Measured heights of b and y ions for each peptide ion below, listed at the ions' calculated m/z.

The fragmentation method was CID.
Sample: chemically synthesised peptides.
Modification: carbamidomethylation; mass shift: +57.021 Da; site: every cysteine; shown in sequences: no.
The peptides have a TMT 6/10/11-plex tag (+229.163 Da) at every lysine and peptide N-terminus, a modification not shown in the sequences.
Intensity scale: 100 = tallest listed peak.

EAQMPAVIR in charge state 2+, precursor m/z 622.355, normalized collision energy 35
{175.119, 4} y1
{229.658, 2} y4^2
{288.203, 6} y2
{359.213, 52} b1
{387.271, 3} y3
{430.250, 27} b2
{458.309, 2} y4
{555.361, 51} y5
{558.308, 74} b3
{686.402, 33} y6
{689.349, 100} b4
{786.402, 4} b5
{814.460, 37} y7
{857.439, 65} b6
{885.497, 90} y8
{956.507, 84} b7
{1069.591, 47} b8

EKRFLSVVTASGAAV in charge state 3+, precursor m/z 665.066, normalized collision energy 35
{576.299, 2} y7
{610.382, 3} b6^2
{709.450, 9} b8^2
{759.974, 8} b9^2
{795.493, 17} b10^2
{839.009, 14} b11^2
{867.519, 45} b12^2
{903.038, 100} b13^2
{938.556, 37} b14^2

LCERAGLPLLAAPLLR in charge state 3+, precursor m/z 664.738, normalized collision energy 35
{288.203, 1} y2
{343.254, 5} b1
{377.253, 1} y7^2
{394.718, 8} b4^2
{401.287, 1} y3
{430.237, 2} b5^2
{458.747, 10} b6^2
{482.321, 7} y9^2
{498.340, 20} y4
{503.285, 6} b2
{515.289, 11} b7^2
{563.816, 13} b8^2
{569.377, 17} y5
{602.892, 1} y12^2
{620.358, 40} b9^2
{632.328, 12} b3
{640.414, 37} y6
{676.900, 49} b10^2
{680.943, 20} y13^2
{712.418, 70} b11^2
{745.464, 4} y14^2
{747.937, 100} b12^2
{753.498, 33} y7
{796.463, 17} b13^2
{825.480, 22} y15^2
{853.005, 48} b14^2
{866.582, 9} y8
{909.547, 34} b15^2
{916.487, 3} b6
{963.635, 37} y9
{1029.571, 9} b7
{1076.719, 2} y10
{1133.740, 4} y11
{1204.778, 6} y12
{1239.708, 2} b9
{1423.829, 1} b11
{1494.866, 3} b12

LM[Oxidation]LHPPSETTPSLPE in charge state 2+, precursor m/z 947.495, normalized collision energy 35
{343.254, 1} b1
{542.282, 12} y5
{575.810, 4} b8^2
{603.374, 4} b3
{626.334, 10} b9^2
{643.330, 1} y6
{646.312, 6} y12^2
{676.858, 28} b10^2
{725.384, 1} b11^2
{740.433, 48} b4
{768.900, 41} b12^2
{825.442, 100} b13^2
{837.485, 3} b5
{873.420, 10} y8
{1150.613, 4} b8
{1154.558, 28} y11
{1251.661, 3} b9
{1291.616, 1} y12
{1352.708, 12} b10
{1649.877, 9} b13

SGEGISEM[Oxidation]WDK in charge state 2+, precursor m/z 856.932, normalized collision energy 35
{317.202, 5} b1
{374.224, 3} b2
{376.276, 100} y1
{491.303, 8} y2
{503.266, 35} b3
{560.288, 12} b4
{673.372, 31} b5
{677.382, 13} y3
{698.834, 1} y10^2
{760.404, 28} b6
{824.417, 4} y4
{889.446, 39} b7
{953.460, 4} y5
{1036.482, 7} b8
{1040.492, 24} y6
{1153.576, 3} y7
{1210.598, 25} y8
{1222.561, 6} b9
{1337.588, 89} b10
{1339.640, 5} y9
{1396.662, 7} y10